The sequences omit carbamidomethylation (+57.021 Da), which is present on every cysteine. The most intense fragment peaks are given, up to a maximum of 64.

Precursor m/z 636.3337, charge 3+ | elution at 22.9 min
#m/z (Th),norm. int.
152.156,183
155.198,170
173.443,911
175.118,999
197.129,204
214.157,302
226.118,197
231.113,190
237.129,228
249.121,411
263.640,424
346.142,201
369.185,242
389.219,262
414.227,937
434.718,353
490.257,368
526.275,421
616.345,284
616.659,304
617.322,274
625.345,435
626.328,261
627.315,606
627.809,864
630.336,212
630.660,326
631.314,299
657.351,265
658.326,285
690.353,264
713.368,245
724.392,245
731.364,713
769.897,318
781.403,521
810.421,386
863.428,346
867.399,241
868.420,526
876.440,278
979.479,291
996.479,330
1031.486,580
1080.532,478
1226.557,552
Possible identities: {"(+26)-RADLNQGIGEPQSPSRR": "30%", "anything else": "70%"}
Observed mass: 1905.979 Da
Marked peaks: y1 175.118 | y7^2+ 414.227 | y13^2+ 713.368 | y14^2+ 769.897 | b3 369.185 | b7 781.403 | b10 1080.532 | y7-NH3 810.421 | y9-NH3 996.479 | prec-H2O^3+ 630.336 | prec-NH3^3+ 630.660

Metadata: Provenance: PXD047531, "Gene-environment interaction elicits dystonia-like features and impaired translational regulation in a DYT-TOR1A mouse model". The biological source of the sample is Mus musculus. The sample: material: cerebral cortex; treatment: naive (no nerve injury); fraction: 5. The proteins had been digested by trypsin. Setup: Orbitrap Fusion, HCD.